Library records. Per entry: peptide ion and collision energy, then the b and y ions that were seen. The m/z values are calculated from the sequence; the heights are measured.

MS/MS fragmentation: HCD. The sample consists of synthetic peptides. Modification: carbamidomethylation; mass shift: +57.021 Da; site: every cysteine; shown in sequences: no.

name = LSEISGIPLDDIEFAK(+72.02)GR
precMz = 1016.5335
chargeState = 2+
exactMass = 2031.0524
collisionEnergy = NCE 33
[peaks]
pk 1589.817 10 y14
pk 1502.785 7 y13
pk 1445.763 1 y12
pk 1332.679 100 y11
pk 1235.627 2 y10
pk 1122.543 5 y9
pk 1007.516 13 y8
pk 892.489 14 y7
pk 779.405 4 y6
pk 700.388 1 b7
pk 666.843 2 y11 2+
pk 650.362 7 y5
pk 587.304 6 b6
pk 503.294 4 y4
pk 443.250 1 b4
pk 432.257 2 y3
pk 330.166 9 b3
pk 232.140 3 y2
pk 201.123 6 b2
pk 175.119 10 y1

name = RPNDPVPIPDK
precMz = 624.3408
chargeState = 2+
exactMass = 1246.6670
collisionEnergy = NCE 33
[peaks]
pk 1101.569 7 b10
pk 1091.573 1 y10
pk 889.489 67 b8
pk 765.451 7 y7
pk 679.352 44 b6
pk 580.284 5 b5
pk 569.329 12 y5
pk 483.231 41 b4
pk 472.277 2 y4
pk 445.248 6 b8 2+
pk 388.706 5 b7 2+
pk 368.204 1 b3
pk 359.193 100 y3
pk 340.180 2 b6 2+
pk 290.646 2 b5 2+
pk 262.140 15 y2
pk 254.161 1 b2
pk 147.113 18 y1

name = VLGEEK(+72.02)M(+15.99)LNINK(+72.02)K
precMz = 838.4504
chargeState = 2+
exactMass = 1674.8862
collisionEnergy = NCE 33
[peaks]
pk 1148.634 19 y8
pk 988.502 8 b8
pk 948.518 33 y7
pk 801.483 45 y6
pk 688.399 57 y5
pk 574.356 34 y4
pk 461.272 85 y3
pk 401.245 39 y6 2+
pk 399.224 12 b4
pk 347.229 56 y2
pk 270.181 28 b3
pk 213.160 53 b2
pk 147.113 100 y1

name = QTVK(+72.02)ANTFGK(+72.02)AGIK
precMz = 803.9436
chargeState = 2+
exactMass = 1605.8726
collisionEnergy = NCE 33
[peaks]
pk 1377.774 20 y12
pk 1278.705 46 y11
pk 1078.589 100 y10
pk 1019.516 5 b9
pk 1007.552 67 y9
pk 893.509 32 y8
pk 792.461 21 y7
pk 645.393 32 y6
pk 639.856 4 y11 2+
pk 588.372 9 y5
pk 529.298 6 b4
pk 388.255 28 y4
pk 329.182 26 b3
pk 317.218 24 y3
pk 260.197 7 y2
pk 230.114 29 b2
pk 147.113 28 y1